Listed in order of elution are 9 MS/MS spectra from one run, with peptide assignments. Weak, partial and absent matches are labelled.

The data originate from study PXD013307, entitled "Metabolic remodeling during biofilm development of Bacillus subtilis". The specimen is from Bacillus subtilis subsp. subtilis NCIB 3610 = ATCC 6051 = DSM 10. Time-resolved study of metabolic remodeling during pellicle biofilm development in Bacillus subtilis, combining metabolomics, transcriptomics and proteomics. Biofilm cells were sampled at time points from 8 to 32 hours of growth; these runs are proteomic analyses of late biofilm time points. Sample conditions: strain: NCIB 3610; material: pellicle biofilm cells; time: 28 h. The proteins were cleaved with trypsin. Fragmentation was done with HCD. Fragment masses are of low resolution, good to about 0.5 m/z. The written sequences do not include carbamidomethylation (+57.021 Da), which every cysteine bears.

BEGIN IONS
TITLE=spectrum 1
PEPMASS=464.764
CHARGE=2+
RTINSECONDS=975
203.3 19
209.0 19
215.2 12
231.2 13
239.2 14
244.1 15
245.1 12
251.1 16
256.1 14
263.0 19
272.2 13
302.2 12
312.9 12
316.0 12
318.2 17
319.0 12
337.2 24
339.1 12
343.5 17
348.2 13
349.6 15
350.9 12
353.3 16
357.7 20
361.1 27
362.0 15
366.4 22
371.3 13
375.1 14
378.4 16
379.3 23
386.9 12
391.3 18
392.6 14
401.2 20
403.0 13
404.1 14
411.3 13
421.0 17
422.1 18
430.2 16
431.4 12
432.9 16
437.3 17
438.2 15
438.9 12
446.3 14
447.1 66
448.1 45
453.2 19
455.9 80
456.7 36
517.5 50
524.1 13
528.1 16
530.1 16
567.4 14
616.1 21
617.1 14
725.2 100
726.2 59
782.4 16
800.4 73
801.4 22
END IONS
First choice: unassigned

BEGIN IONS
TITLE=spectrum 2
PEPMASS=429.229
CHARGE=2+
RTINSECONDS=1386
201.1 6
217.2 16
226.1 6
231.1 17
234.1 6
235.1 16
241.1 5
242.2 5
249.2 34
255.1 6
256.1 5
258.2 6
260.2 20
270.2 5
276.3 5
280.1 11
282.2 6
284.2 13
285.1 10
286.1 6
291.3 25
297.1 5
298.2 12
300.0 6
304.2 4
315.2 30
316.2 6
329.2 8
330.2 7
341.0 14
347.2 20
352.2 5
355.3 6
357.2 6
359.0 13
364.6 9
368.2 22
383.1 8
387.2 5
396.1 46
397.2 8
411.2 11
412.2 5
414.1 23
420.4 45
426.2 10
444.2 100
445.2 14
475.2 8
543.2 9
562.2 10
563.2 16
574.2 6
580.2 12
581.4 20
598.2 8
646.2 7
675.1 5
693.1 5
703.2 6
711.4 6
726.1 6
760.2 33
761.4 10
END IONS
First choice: EFHPSLK
Reliability: 0.95
Competing matches: none
Intensity explained: 45%
Cleavages seen: 4 of 6
Protein: Asparagine synthetase [glutamine-hydrolyzing] 1 (asnB, P54420)
What each peak is: 444.2 y(4), 396.1 b(3)-H2O, 420.4 prec-H2O²⁺, 249.2 a(2), 291.3 y(5)²⁺, 414.1 b(3), 581.4 y(5), 347.2 y(3), 260.2 y(2), 445.2 y(4)+i, 580.2 b(5)-H2O, 397.2 b(3)-H2O+i, 598.2 b(5), 329.2 y(3)-H2O

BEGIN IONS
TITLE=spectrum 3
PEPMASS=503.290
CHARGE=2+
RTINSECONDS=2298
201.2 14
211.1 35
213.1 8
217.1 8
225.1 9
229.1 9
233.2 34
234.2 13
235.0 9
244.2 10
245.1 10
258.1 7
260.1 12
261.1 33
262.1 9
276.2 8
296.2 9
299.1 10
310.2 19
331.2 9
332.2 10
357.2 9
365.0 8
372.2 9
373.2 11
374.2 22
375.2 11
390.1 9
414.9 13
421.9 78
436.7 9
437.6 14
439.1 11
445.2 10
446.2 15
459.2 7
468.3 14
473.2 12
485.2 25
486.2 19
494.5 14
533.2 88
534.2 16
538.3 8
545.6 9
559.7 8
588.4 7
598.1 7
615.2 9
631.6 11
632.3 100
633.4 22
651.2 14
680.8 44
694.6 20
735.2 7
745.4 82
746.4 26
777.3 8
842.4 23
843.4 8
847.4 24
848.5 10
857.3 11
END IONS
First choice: YPLVSALSR
Reliability: 0.90
Competing matches: none
Intensity explained: 53%
Cleavages seen: 7 of 8
What each peak is: 632.3 y(6), 533.2 y(5), 745.4 y(7), 421.9 y(8)²⁺, 233.2 a(2), 261.1 b(2), 746.4 y(7)+i, 842.4 y(8), 374.2 b(3), 633.4 y(6)+i, 534.2 y(5)+i, 446.2 y(4), 494.5 prec-H2O²⁺, 473.2 b(4), 375.2 y(3), 373.2 y(7)²⁺, 357.2 y(3)-H2O, 262.1 y(2), 843.4 y(8)+i, 258.1 y(5)-H2O²⁺

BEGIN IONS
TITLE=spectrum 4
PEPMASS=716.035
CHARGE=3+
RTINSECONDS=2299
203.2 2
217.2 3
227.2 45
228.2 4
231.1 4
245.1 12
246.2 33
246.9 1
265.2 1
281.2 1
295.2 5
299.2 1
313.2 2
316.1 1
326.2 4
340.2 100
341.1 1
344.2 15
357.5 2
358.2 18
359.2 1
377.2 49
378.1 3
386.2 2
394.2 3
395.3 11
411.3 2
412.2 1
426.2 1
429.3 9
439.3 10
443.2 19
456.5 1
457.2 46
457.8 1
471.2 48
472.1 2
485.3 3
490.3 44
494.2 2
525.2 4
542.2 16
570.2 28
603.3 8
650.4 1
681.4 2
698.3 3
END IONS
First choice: not identified

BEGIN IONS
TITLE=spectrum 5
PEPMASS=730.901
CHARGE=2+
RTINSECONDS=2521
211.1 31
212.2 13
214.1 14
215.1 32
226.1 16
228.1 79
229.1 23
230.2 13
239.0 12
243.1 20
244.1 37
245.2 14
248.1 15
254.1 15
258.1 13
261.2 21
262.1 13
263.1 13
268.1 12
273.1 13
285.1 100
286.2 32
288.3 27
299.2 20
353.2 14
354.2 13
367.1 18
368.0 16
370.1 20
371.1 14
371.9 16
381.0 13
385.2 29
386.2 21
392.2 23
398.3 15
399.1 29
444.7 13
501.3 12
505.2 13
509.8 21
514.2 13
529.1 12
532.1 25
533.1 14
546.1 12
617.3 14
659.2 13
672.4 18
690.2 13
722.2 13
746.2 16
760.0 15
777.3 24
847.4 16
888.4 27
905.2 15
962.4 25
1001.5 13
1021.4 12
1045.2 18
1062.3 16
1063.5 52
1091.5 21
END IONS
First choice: no peptide assigned

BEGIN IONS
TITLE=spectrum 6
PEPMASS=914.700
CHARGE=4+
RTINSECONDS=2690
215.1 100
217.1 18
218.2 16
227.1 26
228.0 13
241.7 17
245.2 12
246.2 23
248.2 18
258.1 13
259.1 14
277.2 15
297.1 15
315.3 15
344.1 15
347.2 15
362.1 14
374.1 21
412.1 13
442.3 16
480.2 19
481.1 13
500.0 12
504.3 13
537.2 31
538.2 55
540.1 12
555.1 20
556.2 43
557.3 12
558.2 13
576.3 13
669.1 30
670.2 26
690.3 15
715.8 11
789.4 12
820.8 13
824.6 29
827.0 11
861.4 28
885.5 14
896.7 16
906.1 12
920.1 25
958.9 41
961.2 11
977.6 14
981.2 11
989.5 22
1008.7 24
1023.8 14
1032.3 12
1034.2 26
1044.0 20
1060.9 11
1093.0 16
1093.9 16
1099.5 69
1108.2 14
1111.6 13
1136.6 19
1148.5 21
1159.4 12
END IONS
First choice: TIFPESQGTSYQHILDADRACPELHVTEIAEK
Reliability: 0.90
Competing matches: none
Intensity explained: 20%
Cleavages seen: 10 of 31
Protein: Dimodular nonribosomal peptide synthase (dhbF, P45745)
What each peak is: 215.1 b(2), 1034.2 y(18)²⁺, 920.1 y(16)²⁺, 690.3 y(6), 347.2 y(3), 344.1 b(3)-H2O, 977.6 y(17)²⁺, 362.1 b(3), 789.4 y(7), 1159.4 y(20)²⁺, 827.0 y(14)²⁺

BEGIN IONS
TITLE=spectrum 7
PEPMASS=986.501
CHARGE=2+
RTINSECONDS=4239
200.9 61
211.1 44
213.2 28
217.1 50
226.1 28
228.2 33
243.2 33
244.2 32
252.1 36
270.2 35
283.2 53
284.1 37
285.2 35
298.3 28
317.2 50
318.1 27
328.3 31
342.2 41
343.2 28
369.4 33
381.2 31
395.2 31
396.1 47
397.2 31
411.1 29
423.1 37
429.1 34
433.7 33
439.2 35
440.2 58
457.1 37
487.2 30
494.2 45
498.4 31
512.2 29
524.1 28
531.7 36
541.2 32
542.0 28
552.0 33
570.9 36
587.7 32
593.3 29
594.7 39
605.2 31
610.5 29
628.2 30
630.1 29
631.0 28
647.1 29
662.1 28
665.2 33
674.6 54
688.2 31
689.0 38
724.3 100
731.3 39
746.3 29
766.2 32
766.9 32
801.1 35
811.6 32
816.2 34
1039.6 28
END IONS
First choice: unidentified

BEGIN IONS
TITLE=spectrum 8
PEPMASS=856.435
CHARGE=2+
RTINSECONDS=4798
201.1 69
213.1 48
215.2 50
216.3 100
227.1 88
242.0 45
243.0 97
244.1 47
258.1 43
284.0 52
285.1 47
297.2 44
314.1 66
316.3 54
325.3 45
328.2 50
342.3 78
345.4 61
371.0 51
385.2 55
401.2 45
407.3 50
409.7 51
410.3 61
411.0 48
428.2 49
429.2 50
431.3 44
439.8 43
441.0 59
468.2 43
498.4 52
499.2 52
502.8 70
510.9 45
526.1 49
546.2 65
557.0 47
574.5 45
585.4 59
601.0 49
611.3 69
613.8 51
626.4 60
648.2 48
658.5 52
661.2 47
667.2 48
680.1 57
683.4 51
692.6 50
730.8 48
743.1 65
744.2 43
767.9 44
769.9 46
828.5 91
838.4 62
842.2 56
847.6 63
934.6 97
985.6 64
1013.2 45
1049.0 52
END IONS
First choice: unknown

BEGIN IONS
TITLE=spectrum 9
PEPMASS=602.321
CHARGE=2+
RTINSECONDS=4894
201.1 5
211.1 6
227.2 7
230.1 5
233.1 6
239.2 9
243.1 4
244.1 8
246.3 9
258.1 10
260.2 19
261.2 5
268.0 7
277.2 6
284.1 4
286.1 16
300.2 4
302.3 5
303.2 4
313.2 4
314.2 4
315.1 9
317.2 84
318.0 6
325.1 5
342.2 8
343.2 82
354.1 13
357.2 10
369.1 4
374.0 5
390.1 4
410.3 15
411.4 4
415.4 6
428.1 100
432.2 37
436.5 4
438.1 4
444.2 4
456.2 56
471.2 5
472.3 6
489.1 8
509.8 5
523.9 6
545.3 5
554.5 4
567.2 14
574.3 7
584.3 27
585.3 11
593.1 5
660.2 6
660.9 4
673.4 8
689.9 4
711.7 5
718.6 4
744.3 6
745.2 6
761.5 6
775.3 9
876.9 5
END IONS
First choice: no reliable match